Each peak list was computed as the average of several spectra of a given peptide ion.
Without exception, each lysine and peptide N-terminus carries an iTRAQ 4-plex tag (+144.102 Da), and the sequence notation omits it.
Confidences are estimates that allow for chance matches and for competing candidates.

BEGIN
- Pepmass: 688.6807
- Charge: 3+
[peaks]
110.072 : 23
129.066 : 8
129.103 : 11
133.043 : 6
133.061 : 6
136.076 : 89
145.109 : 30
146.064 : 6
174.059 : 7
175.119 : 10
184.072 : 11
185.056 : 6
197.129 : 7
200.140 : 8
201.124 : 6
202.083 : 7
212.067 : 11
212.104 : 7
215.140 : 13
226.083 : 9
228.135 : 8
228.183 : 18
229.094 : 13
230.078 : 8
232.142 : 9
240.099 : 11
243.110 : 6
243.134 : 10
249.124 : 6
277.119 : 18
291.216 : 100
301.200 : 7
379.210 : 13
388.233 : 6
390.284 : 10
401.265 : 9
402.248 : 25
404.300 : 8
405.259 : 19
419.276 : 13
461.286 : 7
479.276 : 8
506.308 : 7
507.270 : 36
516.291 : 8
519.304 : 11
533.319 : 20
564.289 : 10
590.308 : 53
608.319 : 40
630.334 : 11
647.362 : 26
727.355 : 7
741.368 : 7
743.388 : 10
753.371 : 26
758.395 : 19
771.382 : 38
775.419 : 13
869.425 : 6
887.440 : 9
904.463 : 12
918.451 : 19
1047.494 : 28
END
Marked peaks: [(136.08, "imm. Y"), (145.11, "cleaved tag"), (215.14, "internal EL-CO"), (229.09, "internal NN"), (232.14, "b1"), (243.11, "internal QN"), (243.13, "internal EL"), (249.12, "internal FE-CO"), (277.12, "internal FE"), (291.22, "y1"), (379.21, "b2"), (401.27, "y2-H2O"), (402.25, "y2-NH3"), (419.28, "y2"), (479.28, "a3"), (507.27, "b3"), (516.29, "y3-NH3"), (533.32, "y3"), (590.31, "b4-H2O"), (608.32, "b4"), (630.33, "y4-NH3"), (647.36, "y4"), (743.39, "a5"), (753.37, "b5-H2O"), (758.40, "y5-NH3"), (771.38, "b5"), (775.42, "y5"), (887.44, "y6-NH3"), (904.46, "y6"), (918.45, "b6"), (1047.49, "b7")]
Best candidate: SFQTYFELEQNNQK
Confidence: near certain
Chemical formula: C87[13C]6H138N22[15N]2O29; Residues the ladder does not order: none

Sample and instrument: Derived from Plasmodium falciparum. The experiment used HCD for fragmentation.